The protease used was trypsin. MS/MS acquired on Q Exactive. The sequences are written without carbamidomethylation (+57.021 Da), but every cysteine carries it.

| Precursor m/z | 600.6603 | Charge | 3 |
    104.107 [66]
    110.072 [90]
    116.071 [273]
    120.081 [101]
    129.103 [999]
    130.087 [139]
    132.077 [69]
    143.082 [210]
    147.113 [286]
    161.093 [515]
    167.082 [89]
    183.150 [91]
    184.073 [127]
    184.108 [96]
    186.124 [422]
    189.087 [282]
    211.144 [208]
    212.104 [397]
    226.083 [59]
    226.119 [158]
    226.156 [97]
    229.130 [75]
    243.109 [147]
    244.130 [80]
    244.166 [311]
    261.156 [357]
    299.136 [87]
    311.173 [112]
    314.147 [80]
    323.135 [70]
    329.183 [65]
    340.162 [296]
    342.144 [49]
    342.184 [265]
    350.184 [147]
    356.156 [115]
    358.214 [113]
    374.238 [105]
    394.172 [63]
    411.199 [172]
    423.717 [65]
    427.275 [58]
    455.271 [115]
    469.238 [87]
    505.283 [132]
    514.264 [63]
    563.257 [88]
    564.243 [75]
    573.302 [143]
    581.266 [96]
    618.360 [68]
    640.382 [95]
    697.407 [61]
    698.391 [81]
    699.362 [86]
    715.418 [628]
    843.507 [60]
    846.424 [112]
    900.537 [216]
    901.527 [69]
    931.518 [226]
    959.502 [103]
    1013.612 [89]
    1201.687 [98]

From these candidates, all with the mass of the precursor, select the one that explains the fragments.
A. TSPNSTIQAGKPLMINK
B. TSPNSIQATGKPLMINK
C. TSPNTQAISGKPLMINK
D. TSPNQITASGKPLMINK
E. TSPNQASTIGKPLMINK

Candidate E.

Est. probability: 99%
Fragment annotation:
129.103  y1-H2O
715.418  y6
161.093  a2
261.156  y2
340.162  internal-PNQ
147.113  y1
189.087  b2
342.184  internal-PLM
900.537  y8
411.199  internal-PNQA
130.087  y1-NH3
505.283  y4
455.271  internal-PLMI
358.214  y6^2
374.238  y3
1201.687  y11
581.266  b6-H2O
1013.612  y9
299.136  internal-SPN
698.391  y6-NH3
314.147  internal-NQA
244.130  y2-NH3
618.360  y5
843.507  y7